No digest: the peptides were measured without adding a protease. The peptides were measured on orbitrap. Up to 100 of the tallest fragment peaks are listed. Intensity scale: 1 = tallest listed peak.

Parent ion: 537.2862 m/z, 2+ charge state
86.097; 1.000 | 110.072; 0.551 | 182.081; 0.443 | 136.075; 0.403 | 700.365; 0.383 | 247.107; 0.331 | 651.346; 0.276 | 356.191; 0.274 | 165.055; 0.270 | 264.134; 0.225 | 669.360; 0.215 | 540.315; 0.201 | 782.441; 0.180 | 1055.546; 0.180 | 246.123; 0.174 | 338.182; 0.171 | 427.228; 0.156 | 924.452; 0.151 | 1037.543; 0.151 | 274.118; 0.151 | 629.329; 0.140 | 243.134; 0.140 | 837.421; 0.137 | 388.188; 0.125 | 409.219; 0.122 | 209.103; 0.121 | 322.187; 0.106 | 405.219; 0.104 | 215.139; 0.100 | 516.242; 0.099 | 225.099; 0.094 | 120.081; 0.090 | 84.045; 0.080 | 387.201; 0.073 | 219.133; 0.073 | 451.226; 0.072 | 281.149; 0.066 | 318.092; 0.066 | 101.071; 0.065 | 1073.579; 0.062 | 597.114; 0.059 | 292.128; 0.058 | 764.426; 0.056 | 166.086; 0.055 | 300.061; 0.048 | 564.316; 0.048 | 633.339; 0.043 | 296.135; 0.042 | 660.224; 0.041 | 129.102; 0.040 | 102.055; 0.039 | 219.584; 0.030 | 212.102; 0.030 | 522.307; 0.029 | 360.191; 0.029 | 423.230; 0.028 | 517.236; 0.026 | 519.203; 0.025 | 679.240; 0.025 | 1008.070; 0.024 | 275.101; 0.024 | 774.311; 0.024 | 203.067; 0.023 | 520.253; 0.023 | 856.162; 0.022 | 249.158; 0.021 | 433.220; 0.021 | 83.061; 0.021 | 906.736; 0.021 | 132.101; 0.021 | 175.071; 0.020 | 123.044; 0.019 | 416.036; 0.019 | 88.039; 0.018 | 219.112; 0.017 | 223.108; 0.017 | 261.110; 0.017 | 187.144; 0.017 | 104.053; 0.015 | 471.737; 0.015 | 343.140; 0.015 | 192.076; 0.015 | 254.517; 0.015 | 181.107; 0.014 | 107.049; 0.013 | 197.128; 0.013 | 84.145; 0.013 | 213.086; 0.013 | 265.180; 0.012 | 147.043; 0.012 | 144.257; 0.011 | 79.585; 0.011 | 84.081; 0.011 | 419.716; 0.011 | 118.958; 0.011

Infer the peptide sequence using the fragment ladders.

From precursor m/z 537.2862 and charge 2+, the neutral mass comes to 1072.558 Da.

y ions in order from the C-terminus, measured from water plus a proton (19.018):
y1 132.101: +113.083 = L/I
y2 219.133: +87.032 = S
y3 356.191: +137.058 = H
y4 427.228: +71.037 = A
y5 540.315: +113.087 = L/I
y6 669.360: +129.045 = E
y7 782.441: +113.081 = L/I
Step from the last y ion to MH+: 291.12 = perhaps Q + Y (order unknown)

Here is the b series, read from the N-terminus and starting from a proton (1.007):
b2 292.128: +291.121 = perhaps Q + Y (order unknown)
b3 405.219: +113.091 = L/I

These singly charged ions give only part of the sequence: <291.121>LELAHSL. I and L are not distinguished.

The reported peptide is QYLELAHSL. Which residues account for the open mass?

Gap 291.121 -> QY (291.122)
The peptide's calculated mass is 1072.555 Da.

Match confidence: near certain
Matched peaks:
y1: 132.101
y2: 219.133
y3: 356.191
y4: 427.228
y5: 540.315
y6: 669.360
y7: 782.441
b2: 292.128
b3: 405.219
b8^2: 471.737
y3-H2O: 338.182
y4-H2O: 409.219
y5-H2O: 522.307
y6-H2O: 651.346
y7-H2O: 764.426
b2-H2O: 274.118
b2-NH3: 275.101
b3-H2O: 387.201
b3-NH3: 388.188
b4-H2O: 516.242
b4-NH3: 517.236
b5-H2O: 629.329
b6-H2O: 700.365
b7-H2O: 837.421
b7-NH3^2: 419.716
b8-H2O: 924.452
a1: 101.071
a2: 264.134
AH-CO internal: 181.107
AH internal: 209.103
LE-CO internal: 215.139
HS internal: 225.099
LE internal: 243.134
AHS internal: 296.135
LAH internal: 322.187
ELAH internal: 451.226
Imm-E-H2O: 84.045
Imm-L/I: 86.097
Imm-E: 102.055
Imm-H: 110.072
Imm-Y: 136.075